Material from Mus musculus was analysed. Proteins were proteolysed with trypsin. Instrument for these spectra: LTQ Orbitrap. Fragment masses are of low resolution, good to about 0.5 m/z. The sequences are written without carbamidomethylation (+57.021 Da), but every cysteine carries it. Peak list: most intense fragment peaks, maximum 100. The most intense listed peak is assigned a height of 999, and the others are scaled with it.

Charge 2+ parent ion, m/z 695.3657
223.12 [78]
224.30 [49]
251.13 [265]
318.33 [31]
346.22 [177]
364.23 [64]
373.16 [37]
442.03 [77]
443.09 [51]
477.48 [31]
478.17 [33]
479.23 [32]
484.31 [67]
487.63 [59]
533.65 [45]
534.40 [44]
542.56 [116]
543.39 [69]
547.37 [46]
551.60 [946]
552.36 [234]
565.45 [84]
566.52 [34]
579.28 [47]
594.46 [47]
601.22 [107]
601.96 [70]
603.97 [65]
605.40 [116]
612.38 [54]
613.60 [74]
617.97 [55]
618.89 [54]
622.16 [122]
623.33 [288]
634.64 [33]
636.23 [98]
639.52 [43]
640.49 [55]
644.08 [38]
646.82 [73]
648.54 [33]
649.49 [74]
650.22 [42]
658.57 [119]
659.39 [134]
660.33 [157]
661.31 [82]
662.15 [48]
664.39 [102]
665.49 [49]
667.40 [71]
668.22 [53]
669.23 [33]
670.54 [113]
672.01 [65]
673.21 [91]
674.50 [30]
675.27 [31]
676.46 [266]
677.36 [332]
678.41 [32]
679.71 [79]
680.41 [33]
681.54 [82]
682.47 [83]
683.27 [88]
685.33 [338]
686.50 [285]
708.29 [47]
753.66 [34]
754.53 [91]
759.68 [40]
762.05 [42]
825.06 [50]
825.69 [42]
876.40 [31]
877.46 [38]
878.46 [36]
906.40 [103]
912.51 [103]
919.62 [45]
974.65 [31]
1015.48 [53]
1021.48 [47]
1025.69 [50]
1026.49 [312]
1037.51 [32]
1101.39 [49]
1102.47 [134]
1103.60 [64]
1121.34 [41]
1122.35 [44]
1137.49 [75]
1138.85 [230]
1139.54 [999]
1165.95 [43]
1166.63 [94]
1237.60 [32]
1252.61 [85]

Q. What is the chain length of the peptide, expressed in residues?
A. Residue count: 13.

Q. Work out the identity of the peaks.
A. y4 484.31, y5 612.38, y6 683.27, y7 754.53, y9 912.51, y10 1026.49, y11 1139.54, y12 1252.61, b2 251.13, b3 364.23, b4 478.17, b5 565.45, b6 636.23, b9 906.40, b10 1037.51, b11 1166.63, b12 1237.60, b3-H2O 346.22, b5-H2O 547.37, a2 223.12, b5 iso1 566.52

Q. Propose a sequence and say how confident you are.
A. HIINSAAAQMEAK[Label:13C(6)]
ID confidence: confident

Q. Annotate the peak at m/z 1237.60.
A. The ion at m/z 1237.60 is b12, corresponding to the first 12 residues (HIINSAAAQMEA), charge 1+.

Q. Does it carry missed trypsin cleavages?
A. No missed sites.

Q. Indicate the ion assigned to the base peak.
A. For m/z 1139.54, the assignment is y11: the last 11 residues (INSAAAQMEAK), charge 1+.